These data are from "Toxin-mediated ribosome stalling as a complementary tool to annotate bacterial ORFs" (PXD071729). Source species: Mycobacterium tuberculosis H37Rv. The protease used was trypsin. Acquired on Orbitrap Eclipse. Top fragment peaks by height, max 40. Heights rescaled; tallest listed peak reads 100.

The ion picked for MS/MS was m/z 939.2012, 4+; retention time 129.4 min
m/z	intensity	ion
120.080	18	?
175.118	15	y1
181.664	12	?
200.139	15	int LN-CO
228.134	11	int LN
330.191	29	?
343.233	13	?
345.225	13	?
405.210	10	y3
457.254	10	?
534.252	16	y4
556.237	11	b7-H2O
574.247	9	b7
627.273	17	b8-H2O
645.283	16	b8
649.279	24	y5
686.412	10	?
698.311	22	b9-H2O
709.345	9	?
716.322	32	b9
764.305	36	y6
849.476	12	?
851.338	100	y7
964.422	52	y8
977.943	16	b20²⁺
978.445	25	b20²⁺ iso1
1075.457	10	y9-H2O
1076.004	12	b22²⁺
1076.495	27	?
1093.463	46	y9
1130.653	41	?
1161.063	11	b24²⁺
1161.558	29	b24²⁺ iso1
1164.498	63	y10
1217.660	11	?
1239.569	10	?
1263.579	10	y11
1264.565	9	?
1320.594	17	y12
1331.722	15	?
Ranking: {"TGESGAAAAPSITLNDEHTMPVLGLGVAELSDDETER": 0.90}
PTMs: none
Molecular formula: C156H253N43O62S
Calculated monoisotopic mass: 3752.7687 Da
Precursor error: +1.9 ppm
Intensity explained: 72%
Bond coverage: 17 of 36
Observed mass: 3752.776 Da
Stretches of unproven order: T1-A7, P10-M20, P21-V22, L23-G24, T35-E36